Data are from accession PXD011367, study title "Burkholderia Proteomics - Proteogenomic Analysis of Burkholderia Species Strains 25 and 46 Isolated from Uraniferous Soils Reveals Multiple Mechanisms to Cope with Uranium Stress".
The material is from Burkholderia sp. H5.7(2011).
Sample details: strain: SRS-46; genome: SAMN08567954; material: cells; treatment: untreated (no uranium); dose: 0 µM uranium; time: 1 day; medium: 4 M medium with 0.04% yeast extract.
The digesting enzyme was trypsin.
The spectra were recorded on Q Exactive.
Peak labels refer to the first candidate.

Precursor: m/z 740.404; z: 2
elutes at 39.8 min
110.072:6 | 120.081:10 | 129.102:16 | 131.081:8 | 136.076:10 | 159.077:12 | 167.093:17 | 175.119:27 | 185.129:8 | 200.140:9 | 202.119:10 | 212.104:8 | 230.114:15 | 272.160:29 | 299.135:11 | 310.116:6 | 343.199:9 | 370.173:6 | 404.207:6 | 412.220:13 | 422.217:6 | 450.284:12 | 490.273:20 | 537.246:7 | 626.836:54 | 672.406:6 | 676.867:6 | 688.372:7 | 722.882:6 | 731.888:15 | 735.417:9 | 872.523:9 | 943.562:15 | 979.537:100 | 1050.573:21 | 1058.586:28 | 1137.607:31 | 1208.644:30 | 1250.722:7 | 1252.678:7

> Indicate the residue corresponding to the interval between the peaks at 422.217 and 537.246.
It works out to 115.029, which fits aspartate (D) (residue mass 115.027).

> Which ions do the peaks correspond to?
ion	m/z
y1 +R	175.12
y6	672.41
y8 +SI	872.52
y9 +A	943.56
y10 +D	1058.59
y11 +H(cam)	1252.68
y11 2+	626.84
b3 +NLH(cam)	422.22
b4 +D	537.25
b3-H2O	404.21
a2	200.14
precursor-NH3 2+	731.89
internal ASI	272.16
internal ASIA	343.20
imm(H)	110.07

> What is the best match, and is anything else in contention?
NLH(cam)DASIAAILER
Match confidence: very likely, 90%